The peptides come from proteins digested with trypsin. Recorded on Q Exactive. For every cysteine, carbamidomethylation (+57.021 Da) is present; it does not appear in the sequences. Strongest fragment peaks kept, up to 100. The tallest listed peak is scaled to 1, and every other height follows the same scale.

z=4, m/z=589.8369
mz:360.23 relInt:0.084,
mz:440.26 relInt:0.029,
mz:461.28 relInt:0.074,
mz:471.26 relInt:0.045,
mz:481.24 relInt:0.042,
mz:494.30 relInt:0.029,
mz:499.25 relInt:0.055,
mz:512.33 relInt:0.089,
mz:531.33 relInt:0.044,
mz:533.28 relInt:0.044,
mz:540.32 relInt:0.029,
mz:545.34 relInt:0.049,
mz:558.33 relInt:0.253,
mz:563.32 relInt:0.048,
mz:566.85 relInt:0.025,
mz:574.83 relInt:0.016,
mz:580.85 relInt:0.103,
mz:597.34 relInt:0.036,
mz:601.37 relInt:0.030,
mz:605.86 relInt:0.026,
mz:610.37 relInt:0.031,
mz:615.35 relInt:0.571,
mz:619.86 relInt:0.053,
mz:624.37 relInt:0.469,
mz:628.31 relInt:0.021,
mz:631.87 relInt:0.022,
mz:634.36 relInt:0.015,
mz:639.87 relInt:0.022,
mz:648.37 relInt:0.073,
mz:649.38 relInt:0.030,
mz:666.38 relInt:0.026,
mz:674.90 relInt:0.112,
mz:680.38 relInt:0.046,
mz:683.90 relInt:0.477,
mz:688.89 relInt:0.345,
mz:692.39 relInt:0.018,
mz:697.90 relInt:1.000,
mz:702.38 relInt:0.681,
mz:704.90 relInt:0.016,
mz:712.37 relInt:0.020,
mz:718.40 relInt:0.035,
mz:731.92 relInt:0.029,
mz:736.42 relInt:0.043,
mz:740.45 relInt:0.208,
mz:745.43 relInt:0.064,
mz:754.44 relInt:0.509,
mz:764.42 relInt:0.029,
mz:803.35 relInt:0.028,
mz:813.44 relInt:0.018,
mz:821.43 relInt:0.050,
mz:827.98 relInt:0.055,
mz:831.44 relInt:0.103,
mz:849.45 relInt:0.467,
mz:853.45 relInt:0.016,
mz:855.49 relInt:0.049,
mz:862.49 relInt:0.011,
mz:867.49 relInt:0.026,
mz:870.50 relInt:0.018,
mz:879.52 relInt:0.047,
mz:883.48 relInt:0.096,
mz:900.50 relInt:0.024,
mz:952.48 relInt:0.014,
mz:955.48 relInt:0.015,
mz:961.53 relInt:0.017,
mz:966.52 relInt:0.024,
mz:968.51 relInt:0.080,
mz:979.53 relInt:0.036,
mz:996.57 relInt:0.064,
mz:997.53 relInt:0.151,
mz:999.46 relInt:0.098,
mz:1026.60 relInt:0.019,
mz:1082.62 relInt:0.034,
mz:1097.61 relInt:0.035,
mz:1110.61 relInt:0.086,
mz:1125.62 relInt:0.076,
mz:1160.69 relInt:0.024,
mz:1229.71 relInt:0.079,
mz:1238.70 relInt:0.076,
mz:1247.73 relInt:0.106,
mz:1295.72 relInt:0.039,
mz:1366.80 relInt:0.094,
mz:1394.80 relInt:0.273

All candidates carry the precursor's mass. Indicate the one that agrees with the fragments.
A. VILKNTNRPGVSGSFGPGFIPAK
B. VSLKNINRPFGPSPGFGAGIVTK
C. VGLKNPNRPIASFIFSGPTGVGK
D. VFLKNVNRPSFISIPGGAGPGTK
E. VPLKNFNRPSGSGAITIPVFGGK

VGLKNPNRPIASFIFSGPTGVGK, option C.

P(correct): 99%
Matched peaks: y4 at 360.23; b8++ at 440.26; y5 at 461.28; b5-H2O at 494.30; b5 at 512.33; y6-H2O at 540.32; b10++ at 545.34; y6 at 558.33; b11++ at 580.85; y7-H2O at 597.34; y7 at 615.35; b12++ at 624.37; PNRPIA internal at 649.38; b19+++ at 666.38; b13-H2O++ at 688.89; b13++ at 697.90; y8 at 702.38; b21+++ at 718.40; b14-H2O++ at 745.43; b14++ at 754.44; b15++ at 827.98; y9-H2O at 831.44; y9 at 849.45; b8-NH3 at 862.49; b8 at 879.52; b11 at 1160.69; b12-H2O at 1229.71; b12 at 1247.73; a13 at 1366.80; b13 at 1394.80